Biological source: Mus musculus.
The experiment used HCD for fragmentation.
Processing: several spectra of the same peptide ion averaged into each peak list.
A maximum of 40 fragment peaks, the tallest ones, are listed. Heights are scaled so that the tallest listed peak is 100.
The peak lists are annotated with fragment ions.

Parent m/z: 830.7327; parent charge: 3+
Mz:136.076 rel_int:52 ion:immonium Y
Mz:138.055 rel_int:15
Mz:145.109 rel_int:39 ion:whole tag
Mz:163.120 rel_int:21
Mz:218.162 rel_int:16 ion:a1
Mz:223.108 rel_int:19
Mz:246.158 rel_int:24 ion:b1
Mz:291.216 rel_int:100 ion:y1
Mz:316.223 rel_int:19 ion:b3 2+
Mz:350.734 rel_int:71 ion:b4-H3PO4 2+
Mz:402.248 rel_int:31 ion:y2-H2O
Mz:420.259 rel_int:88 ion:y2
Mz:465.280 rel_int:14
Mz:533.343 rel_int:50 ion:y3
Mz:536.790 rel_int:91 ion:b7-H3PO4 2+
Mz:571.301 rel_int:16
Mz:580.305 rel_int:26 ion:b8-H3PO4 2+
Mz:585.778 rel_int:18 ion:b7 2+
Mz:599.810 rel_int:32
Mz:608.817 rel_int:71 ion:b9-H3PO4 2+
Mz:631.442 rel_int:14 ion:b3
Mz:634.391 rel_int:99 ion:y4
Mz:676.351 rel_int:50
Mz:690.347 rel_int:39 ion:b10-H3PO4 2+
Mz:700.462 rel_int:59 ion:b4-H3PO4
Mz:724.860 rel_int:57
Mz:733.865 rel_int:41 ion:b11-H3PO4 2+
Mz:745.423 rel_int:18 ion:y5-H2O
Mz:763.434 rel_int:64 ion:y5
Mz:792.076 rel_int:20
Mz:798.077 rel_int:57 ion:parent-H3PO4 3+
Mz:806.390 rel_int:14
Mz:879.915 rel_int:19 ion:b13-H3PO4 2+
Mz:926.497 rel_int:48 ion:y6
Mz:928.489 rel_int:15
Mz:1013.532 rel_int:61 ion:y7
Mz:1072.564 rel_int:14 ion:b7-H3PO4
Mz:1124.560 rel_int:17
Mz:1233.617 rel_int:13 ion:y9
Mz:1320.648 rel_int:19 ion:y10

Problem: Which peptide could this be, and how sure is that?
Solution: (itraq4)-TIK(itraq4)S(ph)PC(cam)DSGYSYETIEK(itraq4)
Assignment confidence: confident
Next best: none found

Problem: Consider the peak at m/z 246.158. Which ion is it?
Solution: The m/z 246.158 peak is b1, meaning the first residue (T), charge 1+.

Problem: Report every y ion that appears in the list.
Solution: y1, y2, y3, y4, y5, y6, y7, y9 and y10.